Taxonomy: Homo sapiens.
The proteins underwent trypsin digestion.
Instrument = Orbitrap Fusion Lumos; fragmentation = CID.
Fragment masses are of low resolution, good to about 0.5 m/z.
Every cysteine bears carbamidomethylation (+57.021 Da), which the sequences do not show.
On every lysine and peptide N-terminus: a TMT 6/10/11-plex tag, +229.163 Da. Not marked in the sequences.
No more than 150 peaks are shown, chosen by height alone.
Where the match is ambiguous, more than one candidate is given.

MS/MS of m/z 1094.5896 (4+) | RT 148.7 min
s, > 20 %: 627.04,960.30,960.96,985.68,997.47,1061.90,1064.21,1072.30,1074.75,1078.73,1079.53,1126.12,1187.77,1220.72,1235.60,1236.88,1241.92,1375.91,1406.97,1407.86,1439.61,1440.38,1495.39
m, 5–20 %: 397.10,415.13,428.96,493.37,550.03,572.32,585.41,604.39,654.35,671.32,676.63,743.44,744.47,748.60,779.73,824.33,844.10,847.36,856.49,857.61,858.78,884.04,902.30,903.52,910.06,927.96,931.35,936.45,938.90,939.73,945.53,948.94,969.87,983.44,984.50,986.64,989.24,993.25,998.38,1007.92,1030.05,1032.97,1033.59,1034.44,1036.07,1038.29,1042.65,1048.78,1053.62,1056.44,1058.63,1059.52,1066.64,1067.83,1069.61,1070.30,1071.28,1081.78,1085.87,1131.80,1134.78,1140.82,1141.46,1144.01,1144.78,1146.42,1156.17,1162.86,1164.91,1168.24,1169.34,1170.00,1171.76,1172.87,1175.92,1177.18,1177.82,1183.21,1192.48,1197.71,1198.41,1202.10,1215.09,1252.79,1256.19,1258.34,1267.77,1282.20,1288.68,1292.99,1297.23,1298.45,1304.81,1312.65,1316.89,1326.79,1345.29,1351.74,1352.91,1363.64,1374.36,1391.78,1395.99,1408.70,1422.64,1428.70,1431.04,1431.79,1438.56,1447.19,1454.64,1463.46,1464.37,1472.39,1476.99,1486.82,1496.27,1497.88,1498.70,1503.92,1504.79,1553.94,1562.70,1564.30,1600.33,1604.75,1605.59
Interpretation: LNATNIELATVQPGQNFHM[Oxidation]FTKEELEEVIKDI
Probability correct: 98%
Chemical formula: C187[13C]12H319N44[15N]3O60S | Calculated mass: 4374.3390 Da | Bonds covered: 13 of 31 | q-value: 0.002 | Source protein: Proteasome subunit alpha type-5 (PSMA5, P28066) | Location: 210-241 | Organism: Homo sapiens | Stretches of unproven order: L1-N5, L8-V11, P13-N16, F17-F20, K22-E23, E27-I29, K30-I32
Fragment matches: 604.39 [y3]; 743.44 [b5]; 856.49 [b6]; 857.61 [b6 iso1]; 902.30 [y11 2+]; 945.53 [y6]; 960.30 [y20 3+]; 985.68 [b7]; 986.64 [b7 iso1]; 1074.75 [y7]; 1187.77 [y8]; 1236.88 [b20 2+]; 1241.92 [y16 2+]; 1316.89 [y9]; 1439.61 [y20 2+]; 1497.88 [b12]; 1498.70 [b12 iso1]; 1503.92 [y21 2+]